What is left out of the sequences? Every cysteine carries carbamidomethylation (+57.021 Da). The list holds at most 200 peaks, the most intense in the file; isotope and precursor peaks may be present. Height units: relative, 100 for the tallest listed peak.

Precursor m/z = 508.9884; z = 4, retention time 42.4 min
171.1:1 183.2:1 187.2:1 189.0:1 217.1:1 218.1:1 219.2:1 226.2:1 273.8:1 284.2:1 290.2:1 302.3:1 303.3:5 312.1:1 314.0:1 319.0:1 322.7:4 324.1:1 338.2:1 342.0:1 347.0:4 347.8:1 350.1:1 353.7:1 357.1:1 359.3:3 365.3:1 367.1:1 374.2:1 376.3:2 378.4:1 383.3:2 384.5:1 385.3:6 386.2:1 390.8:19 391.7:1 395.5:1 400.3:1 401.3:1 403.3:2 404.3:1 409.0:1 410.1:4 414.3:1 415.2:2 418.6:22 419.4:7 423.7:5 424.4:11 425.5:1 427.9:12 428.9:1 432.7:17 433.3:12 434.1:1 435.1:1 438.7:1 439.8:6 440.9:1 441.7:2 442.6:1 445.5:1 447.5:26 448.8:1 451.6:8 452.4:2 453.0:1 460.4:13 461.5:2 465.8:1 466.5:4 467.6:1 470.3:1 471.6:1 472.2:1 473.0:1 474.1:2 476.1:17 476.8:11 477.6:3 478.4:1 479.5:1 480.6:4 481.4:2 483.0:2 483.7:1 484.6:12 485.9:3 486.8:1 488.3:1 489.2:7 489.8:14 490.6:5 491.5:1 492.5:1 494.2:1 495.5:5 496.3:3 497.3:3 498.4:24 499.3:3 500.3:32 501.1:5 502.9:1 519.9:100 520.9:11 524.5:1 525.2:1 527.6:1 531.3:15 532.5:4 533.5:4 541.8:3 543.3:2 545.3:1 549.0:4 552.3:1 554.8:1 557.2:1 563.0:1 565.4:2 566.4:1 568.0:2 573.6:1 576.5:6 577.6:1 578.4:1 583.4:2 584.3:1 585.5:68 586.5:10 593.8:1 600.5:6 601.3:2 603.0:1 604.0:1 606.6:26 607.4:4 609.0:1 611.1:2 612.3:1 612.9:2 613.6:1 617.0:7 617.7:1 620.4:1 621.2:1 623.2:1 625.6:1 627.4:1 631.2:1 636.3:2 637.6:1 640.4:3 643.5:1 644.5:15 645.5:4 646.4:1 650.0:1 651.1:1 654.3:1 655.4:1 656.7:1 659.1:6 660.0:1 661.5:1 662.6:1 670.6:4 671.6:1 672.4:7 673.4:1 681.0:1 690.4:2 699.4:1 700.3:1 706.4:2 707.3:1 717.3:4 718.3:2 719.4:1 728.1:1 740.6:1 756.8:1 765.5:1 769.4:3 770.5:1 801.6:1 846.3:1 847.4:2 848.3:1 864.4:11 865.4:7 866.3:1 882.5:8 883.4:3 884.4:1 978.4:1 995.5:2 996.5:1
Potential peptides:
1. DTDRDNFMSGEEAVKYR - 99%
Modified residues: none
Elemental formula: C84H129N25O32S
Mass error: +14.2 ppm
Share of listed intensity explained: 37%
Backbone bonds with an ion: 7 of 16
Order not fixed by the main ion series: D1-T2, D3-N6, G10-E12, V14-R17
Interpreted peaks:
| m/z | ion |
|---|---|
| 565.4 | y4 |
| 636.3 | y5 |
| 476.1 | y8++ |
| 519.9 | y9++ |
| 585.5 | y10++ |
| 390.8 | y10+++ |
| 606.6 | y15+++ |
| 717.3 | b6 |
| 864.4 | b7 |
| 432.7 | b7++ |
| 995.5 | b8 |
| 498.4 | b8++ |
| 541.8 | b9++ |
| 566.4 | y4 M+1 |
| 718.3 | b6 M+1 |
| 865.4 | b7 M+1 |
| 996.5 | b8 M+1 |

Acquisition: Sample conditions: organism: Azotobacter chroococcum; strain: NCIMB 8003; material: cells. Proteolysis was carried out with trypsin. Which instrument and fragmentation? Orbitrap Fusion and CID. The fragment scans are low resolution (about ±0.5 m/z).